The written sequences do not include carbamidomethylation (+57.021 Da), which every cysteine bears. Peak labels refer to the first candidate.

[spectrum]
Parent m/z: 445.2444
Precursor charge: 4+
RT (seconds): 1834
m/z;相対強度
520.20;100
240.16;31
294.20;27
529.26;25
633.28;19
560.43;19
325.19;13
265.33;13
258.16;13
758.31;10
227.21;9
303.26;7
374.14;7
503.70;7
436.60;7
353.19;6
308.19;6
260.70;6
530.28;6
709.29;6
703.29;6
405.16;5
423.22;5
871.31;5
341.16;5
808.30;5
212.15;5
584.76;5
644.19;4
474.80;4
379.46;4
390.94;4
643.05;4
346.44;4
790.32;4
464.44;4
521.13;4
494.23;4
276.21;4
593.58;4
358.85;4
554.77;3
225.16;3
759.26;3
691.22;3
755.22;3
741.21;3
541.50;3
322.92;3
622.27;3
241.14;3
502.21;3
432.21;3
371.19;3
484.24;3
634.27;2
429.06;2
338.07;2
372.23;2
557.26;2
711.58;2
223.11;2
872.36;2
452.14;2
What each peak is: 303.26 y2 | 432.21 y3 | 265.33 y4++ | 644.19 y5 | 758.31 y6 | 560.43 y15+++ | 494.23 b5 | 808.30 b8 | 520.20 y9-H2O++ | 529.26 y4 or y9++ | 759.26 y6 isotope
First choice: VGLSHVQSVLNDPEKR - 99%
Formula: C76H128N24O25 | Calculated mass: 1776.9482 Da | Matched intensity: 39% | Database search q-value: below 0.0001 | Protein match: Nitrite reductase [NAD(P)H] (nasD, P42435) | Organism: Bacillus subtilis

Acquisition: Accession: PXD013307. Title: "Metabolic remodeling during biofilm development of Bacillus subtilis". The material is from Bacillus subtilis subsp. subtilis NCIB 3610 = ATCC 6051 = DSM 10. The peptides result from digestion with trypsin. Fragmentation method: HCD. Fragments were measured at unit resolution, so match them within 0.5 m/z.